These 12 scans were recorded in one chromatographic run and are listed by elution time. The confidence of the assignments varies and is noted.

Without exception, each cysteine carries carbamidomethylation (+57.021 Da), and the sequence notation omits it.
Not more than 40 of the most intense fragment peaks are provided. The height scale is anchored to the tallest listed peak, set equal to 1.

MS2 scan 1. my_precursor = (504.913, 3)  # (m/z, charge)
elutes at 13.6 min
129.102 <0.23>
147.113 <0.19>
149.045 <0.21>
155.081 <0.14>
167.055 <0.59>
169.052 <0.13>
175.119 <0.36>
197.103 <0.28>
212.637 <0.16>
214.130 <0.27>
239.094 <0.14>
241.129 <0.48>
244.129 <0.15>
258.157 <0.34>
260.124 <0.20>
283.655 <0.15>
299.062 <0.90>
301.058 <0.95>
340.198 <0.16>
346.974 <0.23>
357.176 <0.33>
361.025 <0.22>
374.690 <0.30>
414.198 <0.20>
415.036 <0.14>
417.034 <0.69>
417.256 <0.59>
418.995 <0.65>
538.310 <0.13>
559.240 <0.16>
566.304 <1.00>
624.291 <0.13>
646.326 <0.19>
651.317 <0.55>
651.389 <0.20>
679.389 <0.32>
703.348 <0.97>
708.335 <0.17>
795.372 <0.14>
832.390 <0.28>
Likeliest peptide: PSGIVEEK[GG]SCHR
Est. probability: 0.35
Also possible: none
Measured neutral mass: 1511.717 Da
Assigned peaks: y1 (175.119), y4 (559.240), y11++ (708.335)

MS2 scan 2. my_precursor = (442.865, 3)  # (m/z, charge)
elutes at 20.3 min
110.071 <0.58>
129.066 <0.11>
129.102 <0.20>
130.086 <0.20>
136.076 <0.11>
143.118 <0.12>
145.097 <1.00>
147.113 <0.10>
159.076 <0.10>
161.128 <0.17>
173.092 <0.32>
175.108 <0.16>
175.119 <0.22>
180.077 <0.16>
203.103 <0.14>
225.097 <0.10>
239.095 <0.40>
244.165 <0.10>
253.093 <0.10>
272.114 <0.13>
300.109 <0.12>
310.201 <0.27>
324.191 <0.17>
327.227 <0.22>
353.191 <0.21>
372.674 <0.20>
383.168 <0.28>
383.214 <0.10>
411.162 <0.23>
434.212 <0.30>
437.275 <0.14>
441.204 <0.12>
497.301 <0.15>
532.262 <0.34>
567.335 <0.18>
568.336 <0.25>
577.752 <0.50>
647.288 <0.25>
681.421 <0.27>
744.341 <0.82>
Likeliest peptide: TASADHPN[Deamidated]GNWR
Est. probability: 0.99
Also possible: none
Modifications: deamidation on N8
Calculated monoisotopic mass: 1325.5749 Da
Matched intensity: 51%
Protein: Vacuolar transporter chaperone complex subunit 4 (A0A0F7SEC0)
Position in protein: 444-455
Taxon: Phaffia rhodozyma
Measured neutral mass: 1325.573 Da
Assigned peaks: H immonium (110.071), a2 (145.097), int AS (159.076), b2 (173.092), y1 (175.119), int DH-CO (225.097), int DH (253.093), y6++ (372.674), int SADH (411.162), y7++ (441.204), y4 (532.262), y10++ (577.752), y5 (647.288), y6 (744.341)

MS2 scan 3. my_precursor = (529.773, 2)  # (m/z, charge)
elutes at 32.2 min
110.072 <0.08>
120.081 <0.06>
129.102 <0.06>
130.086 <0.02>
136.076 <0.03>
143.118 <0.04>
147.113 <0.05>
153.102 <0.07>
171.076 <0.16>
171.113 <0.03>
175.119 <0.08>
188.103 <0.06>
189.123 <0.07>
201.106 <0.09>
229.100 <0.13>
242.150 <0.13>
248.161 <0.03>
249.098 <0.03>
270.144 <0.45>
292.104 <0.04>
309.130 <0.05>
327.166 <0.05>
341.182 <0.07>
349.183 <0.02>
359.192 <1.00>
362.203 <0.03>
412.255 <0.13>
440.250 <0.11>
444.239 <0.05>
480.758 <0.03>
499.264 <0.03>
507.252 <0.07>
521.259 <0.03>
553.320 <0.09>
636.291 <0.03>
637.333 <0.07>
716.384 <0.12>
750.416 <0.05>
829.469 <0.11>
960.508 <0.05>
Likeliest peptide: [Carbamyl]-QHLFQNTK
Est. probability: 0.40
Also possible: none
Measured neutral mass: 1057.531 Da
Assigned peaks: H immonium (110.072), F immonium (120.081), y1-H2O (129.102), y1-NH3 (130.086), y1 (147.113), y2 (248.161), b2-NH3 (292.104), b2 (309.130), y3 (362.203), y7++ (444.239), precursor-NH3++ (521.259), y5 (637.333), y6 (750.416)

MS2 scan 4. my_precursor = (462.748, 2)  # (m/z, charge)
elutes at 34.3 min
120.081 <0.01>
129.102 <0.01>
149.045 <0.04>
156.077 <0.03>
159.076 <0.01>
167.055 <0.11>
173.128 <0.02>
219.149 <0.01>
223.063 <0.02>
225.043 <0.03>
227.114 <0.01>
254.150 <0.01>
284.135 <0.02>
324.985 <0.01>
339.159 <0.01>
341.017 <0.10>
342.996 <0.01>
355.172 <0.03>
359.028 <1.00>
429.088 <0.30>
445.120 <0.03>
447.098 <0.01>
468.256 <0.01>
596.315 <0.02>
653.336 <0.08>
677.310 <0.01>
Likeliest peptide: ASIGGAIAGAH
Est. probability: 0.90
Also possible: none
Modifications: none
Calculated monoisotopic mass: 923.4825 Da
Matched intensity: 12%
Measured neutral mass: 923.481 Da
Cleavage: one end was not made by the enzyme
Assigned peaks: y1 (156.077), b2 (159.076), y2 (227.114), b3-H2O (254.150), y3 (284.135), y4 (355.172), y5 (468.256), y7 (596.315), y8 (653.336)

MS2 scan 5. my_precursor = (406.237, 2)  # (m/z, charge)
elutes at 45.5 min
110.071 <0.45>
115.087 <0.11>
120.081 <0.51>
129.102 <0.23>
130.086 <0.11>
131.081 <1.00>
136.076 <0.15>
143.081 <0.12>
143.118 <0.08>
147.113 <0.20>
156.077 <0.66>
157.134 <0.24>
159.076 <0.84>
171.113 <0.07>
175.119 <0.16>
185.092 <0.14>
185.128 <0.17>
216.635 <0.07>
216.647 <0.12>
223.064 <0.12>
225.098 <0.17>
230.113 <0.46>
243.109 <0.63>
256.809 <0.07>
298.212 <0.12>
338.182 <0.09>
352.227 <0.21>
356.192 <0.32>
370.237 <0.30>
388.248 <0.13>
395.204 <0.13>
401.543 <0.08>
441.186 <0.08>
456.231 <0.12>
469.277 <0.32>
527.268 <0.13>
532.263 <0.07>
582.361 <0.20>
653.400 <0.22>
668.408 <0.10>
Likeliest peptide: SAALLLSH
Est. probability: 0.99
Also possible: none
Modifications: none
Calculated monoisotopic mass: 810.4600 Da
Matched intensity: 64%
Protein: Mitochondrial nad-homo-isocitrate dehydrogenase (A0A0F7SF13)
Position in protein: 318-325
Taxon: Phaffia rhodozyma
Measured neutral mass: 810.459 Da
Cleavage: one end was not made by the enzyme
Assigned peaks: H immonium (110.071), int AA-CO (115.087), a2 (131.081), int AA (143.081), y1 (156.077), int AL-CO (157.134), b2 (159.076), int AL (185.128), y2-H2O (225.098), b3 (230.113), y2 (243.109), int ALL (298.212), y3-H2O (338.182), y3 (356.192), y4 (469.277), y5 (582.361), y6 (653.400)

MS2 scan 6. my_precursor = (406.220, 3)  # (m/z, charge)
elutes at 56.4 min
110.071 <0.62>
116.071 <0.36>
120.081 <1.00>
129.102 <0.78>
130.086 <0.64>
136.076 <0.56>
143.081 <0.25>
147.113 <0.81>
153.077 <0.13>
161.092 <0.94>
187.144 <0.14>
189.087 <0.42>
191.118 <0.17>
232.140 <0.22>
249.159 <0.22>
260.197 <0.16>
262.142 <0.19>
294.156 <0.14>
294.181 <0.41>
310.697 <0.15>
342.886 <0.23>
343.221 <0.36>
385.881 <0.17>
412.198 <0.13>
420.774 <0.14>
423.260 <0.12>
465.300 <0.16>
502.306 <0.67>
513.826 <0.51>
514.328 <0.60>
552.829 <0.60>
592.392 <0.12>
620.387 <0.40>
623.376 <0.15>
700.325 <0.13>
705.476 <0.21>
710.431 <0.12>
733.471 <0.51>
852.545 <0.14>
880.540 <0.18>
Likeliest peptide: [Carbamyl]-HLYHSLYLK
Est. probability: 0.55
Also possible: none
Measured neutral mass: 1215.638 Da
Assigned peaks: H immonium (110.071), y1-H2O (129.102), y1-NH3 (130.086), Y immonium (136.076), y1 (147.113), a1 (153.077), y2 (260.197), b2 (294.156), y3 (423.260), y5 (623.376)

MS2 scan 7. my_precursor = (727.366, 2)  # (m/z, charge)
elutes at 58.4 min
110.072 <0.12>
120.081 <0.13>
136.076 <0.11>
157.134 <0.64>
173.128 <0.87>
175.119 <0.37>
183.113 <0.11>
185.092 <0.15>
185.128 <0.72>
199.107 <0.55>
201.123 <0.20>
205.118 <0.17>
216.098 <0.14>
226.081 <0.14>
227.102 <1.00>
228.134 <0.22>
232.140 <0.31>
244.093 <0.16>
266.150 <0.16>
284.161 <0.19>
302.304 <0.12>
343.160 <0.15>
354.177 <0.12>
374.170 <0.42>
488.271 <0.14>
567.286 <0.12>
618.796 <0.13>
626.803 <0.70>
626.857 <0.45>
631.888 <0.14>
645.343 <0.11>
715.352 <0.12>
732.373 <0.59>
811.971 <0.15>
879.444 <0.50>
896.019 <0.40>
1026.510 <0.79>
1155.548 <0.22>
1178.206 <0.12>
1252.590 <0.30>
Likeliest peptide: SIPEFFSNK[GG]NR via the M+1 peak
Est. probability: 0.99
Also possible: none
Modifications: a diglycine remnant of ubiquitin on K9
Calculated monoisotopic mass: 1451.7157 Da
Matched intensity: 55%
Protein: Swi snf complex protein (A0A0F7STE5)
Position in protein: 197-207
Taxon: Phaffia rhodozyma
Measured neutral mass: 1452.717 Da (M+1 peak)
Assigned peaks: F immonium (120.081), a2 (173.128), y1 (175.119), b2-H2O (183.113), int PE-CO (199.107), b2 (201.123), int PE (227.102), int PEF (374.170), y9++ (626.803), y4 (645.343), y5-NH3 (715.352), y5 (732.373), y6 (879.444), y7 (1026.510), y8 (1155.548)

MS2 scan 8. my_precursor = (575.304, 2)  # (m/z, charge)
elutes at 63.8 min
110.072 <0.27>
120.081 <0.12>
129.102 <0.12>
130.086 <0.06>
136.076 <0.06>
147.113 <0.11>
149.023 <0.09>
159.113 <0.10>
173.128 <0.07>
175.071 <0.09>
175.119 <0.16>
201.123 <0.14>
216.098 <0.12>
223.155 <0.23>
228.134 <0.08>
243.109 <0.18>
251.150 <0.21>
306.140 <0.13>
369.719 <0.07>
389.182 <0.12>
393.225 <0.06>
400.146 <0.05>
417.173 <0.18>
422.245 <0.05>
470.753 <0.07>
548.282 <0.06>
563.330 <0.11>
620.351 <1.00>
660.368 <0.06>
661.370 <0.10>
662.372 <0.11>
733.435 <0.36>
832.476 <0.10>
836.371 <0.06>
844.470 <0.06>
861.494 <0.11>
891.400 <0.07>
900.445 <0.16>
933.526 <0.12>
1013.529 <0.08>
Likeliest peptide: SSNQIGGLFAR
Est. probability: 0.99
Also possible: none
Modifications: none
Calculated monoisotopic mass: 1148.5938 Da
Matched intensity: 47%
Protein: Translation elongation factor EF-1 gamma (A0A0F7SRQ0)
Position in protein: 320-330
Taxon: Phaffia rhodozyma
Measured neutral mass: 1148.593 Da
Cleavage: one end was not made by the enzyme
Assigned peaks: F immonium (120.081), b2 (175.071), y1 (175.119), int IGG (228.134), int NQ (243.109), y3 (393.225), b4-NH3 (400.146), b4 (417.173), y5 (563.330), y6 (620.351), y7 (733.435), y8-NH3 (844.470), y8 (861.494)

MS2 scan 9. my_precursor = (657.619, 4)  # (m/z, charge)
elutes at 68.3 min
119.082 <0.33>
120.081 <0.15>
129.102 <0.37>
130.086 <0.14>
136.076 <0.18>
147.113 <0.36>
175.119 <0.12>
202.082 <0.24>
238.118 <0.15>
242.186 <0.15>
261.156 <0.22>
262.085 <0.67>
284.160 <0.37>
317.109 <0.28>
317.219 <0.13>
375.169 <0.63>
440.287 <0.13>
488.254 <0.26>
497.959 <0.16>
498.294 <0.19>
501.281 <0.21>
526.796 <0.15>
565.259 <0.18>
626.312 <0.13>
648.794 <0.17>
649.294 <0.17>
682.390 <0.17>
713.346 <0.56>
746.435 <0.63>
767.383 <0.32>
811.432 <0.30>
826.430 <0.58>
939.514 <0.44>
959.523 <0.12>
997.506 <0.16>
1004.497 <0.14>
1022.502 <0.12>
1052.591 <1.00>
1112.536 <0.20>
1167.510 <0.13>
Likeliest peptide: GFHPTNLPASLPTLKPAGPTTPQKR via the M+1 peak
Est. probability: 0.60
Also possible: none
Measured neutral mass: 2626.447 Da (M+1 peak)
Assigned peaks: F immonium (120.081), y1 (175.119), int PTLK (440.287), y14+++ (497.959), y14+++ isotope (498.294), y10++ (526.796), y14++ (746.435), b7 (767.383), b10-H2O (1004.497), b10 (1022.502), y10 (1052.591)

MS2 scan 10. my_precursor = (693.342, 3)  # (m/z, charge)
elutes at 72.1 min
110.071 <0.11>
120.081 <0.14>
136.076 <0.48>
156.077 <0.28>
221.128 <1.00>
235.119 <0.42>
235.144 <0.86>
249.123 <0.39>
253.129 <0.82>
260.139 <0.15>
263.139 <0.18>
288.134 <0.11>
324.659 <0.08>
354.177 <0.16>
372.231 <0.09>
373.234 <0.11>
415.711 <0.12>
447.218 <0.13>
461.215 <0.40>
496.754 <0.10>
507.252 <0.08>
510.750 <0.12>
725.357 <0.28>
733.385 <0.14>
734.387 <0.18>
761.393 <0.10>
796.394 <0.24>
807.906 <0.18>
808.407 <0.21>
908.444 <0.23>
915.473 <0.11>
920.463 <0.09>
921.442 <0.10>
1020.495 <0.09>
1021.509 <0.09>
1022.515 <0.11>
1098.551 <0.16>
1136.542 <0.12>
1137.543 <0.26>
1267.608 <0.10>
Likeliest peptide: YVPGALDHGICVAGGSGITPH
Est. probability: 0.90
Also possible: none
Modifications: only the fixed ones
Calculated monoisotopic mass: 2077.0051 Da
Matched intensity: 45%
Measured neutral mass: 2077.004 Da
Cleavage: one end was not made by the enzyme
Assigned peaks: H immonium (110.071), Y immonium (136.076), y1 (156.077), y2-H2O (235.119), a2 (235.144), y2 (253.129), b2 (263.139), y3 (354.177), y8 (725.357), y9 (796.394), y19++ (908.444)

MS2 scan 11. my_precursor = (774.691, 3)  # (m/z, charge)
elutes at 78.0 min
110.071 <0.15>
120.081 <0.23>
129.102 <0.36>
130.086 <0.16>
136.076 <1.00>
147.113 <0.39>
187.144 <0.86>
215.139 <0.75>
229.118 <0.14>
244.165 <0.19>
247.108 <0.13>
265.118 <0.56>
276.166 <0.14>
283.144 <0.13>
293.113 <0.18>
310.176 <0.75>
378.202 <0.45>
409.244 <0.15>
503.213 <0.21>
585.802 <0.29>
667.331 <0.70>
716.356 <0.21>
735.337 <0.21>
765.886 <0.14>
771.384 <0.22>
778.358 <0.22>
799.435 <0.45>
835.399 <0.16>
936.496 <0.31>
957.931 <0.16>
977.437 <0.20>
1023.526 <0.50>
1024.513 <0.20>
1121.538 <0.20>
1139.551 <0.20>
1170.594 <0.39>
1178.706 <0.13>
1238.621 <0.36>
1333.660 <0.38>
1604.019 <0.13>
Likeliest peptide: EYIDMLSAYSAVNQGHCHPK via the M+2 peak
Est. probability: 0.90
Also possible: none
Modifications: only the fixed ones
Calculated monoisotopic mass: 2319.0412 Da
Matched intensity: 35%
Protein: Ornithine aminotransferase (A0A0F7SRA4)
Position in protein: 47-66
Taxon: Phaffia rhodozyma
Measured neutral mass: 2321.051 Da (M+2 peak)
Assigned peaks: H immonium (110.071), y1-H2O (129.102), y1-NH3 (130.086), Y immonium (136.076), y1 (147.113), y2 (244.165), a2 (265.118), b2 (293.113), a3 (378.202), b4-H2O (503.213), y6 (735.337), y14++ (778.358), y17++ (957.931), y8 (977.437)

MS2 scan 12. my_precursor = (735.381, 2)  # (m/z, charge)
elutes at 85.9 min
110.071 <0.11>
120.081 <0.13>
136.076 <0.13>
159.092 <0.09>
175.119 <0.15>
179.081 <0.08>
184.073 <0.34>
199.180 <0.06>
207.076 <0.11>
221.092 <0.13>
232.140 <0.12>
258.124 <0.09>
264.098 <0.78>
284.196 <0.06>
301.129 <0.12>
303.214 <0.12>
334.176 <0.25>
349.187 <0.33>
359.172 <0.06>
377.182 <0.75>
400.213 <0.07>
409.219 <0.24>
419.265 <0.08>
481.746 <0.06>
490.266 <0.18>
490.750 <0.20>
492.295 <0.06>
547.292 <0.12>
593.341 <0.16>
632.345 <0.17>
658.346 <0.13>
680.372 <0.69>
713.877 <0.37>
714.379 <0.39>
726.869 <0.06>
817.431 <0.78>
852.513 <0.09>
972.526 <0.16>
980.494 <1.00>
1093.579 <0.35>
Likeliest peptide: [Carbamyl]-YGLIYHSTFIGR
Est. probability: 0.90
Also possible: none
Modifications: carbamylation on the N-terminus
Calculated monoisotopic mass: 1468.7463 Da
Matched intensity: 75%
Protein: Nucleolar protein 56 (A0A0F7SEX7)
Position in protein: 359-370
Taxon: Phaffia rhodozyma
Measured neutral mass: 1468.747 Da
Assigned peaks: H immonium (110.071), F immonium (120.081), Y immonium (136.076), y1 (175.119), a1 (179.081), b1 (207.076), y2 (232.140), b2 (264.098), int GLI (284.196), int YH (301.129), a3 (349.187), b3-H2O (359.172), b3 (377.182), y7-H2O++ (400.213), y7++ (409.219), y8-H2O++ (481.746), b4 (490.266), y8++ (490.750), y4 (492.295), y9++ (547.292), y5 (593.341), y11++ (632.345), y6 (680.372), precursor-NH3++ (726.869), y7 (817.431), y8 (980.494), y9 (1093.579)

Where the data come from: The sample derives from Phaffia rhodozyma. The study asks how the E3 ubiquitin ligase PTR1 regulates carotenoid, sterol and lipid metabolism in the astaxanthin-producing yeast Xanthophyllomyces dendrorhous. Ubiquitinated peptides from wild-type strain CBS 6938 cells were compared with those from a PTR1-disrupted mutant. Conditions of this sample: strain: CBS 6938; material: cells; time: 12 h culture; extract: K-ε-GG ubiquitin remnant peptide enrichment. Protein cleavage by trypsin. The instrument was Q Exactive HF-X, and the fragmentation method was HCD.